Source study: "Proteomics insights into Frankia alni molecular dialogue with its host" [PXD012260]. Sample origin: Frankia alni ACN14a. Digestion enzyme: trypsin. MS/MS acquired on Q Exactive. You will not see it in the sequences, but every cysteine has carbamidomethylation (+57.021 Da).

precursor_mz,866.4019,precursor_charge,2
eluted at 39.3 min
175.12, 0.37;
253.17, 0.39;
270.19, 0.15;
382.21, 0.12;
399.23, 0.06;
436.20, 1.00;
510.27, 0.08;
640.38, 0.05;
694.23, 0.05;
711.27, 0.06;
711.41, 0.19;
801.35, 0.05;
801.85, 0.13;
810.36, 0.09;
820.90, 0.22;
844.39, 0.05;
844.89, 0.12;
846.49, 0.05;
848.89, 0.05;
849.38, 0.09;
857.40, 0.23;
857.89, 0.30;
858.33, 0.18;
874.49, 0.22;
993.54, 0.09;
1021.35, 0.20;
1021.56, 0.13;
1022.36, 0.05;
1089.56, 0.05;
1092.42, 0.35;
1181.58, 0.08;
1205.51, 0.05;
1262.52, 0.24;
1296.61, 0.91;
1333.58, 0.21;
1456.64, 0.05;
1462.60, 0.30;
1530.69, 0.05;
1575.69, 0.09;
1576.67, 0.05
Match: LREAGLAYFCDCTR, high, 99%
Molecular formula: C73H114N22O23S2
Precursor error: +1.4 ppm
Protein match: Glutamate--tRNA ligase (gltX, Q0RF57)
Position in protein: 94-107
What each peak is: 175.12 -> y1; 436.20 -> y3; 711.27 -> y5; 858.33 -> y6; 1092.42 -> y8; 1205.51 -> y9; 1262.52 -> y10; 1333.58 -> y11; 1462.60 -> y12; 270.19 -> b2; 399.23 -> b3; 640.38 -> b6; 711.41 -> b7; 874.49 -> b8; 1021.56 -> b9; 1181.58 -> b10; 1296.61 -> b11; 1456.64 -> b12; 694.23 -> y5-NH3; 801.35 -> y13-NH3²⁺; 253.17 -> b2-NH3; 382.21 -> b3-NH3; 510.27 -> b5-NH3; 846.49 -> a8; 857.40 -> precursor-H2O²⁺; 857.89 -> precursor-NH3²⁺